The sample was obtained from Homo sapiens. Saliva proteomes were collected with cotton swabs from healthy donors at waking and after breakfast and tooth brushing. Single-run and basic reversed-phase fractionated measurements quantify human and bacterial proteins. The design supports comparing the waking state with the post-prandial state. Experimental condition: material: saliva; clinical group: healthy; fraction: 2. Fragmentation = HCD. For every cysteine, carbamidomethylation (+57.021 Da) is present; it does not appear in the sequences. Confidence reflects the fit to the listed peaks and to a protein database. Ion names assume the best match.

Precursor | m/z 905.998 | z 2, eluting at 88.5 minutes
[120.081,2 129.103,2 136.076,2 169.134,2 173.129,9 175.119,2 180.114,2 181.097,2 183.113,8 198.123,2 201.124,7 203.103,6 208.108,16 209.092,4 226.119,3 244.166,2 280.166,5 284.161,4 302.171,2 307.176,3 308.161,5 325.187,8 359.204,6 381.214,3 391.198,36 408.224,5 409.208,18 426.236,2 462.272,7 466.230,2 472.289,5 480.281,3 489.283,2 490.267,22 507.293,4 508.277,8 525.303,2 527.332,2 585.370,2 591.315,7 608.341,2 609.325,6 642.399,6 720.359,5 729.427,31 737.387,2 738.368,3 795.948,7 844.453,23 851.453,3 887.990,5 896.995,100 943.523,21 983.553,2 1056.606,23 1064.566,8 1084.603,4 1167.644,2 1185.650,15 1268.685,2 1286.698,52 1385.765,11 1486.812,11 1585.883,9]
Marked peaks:
ion	m/z
y2	203.103
y3	359.204
y4	472.289
y5	585.370
y6	642.399
y7	729.427
y8	844.453
y9	943.523
y10	1056.606
y11	1185.650
y12	1286.698
y13	1385.765
y14	1486.812
y15	1585.883
b2	226.119
b3	325.187
b4	426.236
b5	525.303
y11-H2O	1167.644
y12-H2O	1268.685
b2-H2O	208.108
b2-NH3	209.092
b3-H2O	307.176
b3-NH3	308.161
b4-H2O	408.224
b4-NH3	409.208
b5-H2O	507.293
b5-NH3	508.277
b6-H2O	608.341
b6-NH3	609.325
b7-H2O	737.387
b7-NH3	738.368
b8-NH3	851.453
b10-H2O	1064.566
b15-H2O^2+	795.948
a2	198.123
precursor-H2O^2+	896.995
int VT-CO	173.129
int VT-H2O	183.113
int VT	201.124
int TVT-H2O	284.161
int TVT	302.171
Top hit: QPVTVTELVDSGILRPS [0.99]
Elemental formula: C79H135N21O27
Calculated mass: 1809.9836 Da
Explained intensity: 79%
Cleavages seen: 14 of 16
Organism: Homo sapiens
Stretches of unproven order: Q1-P2, P16-S17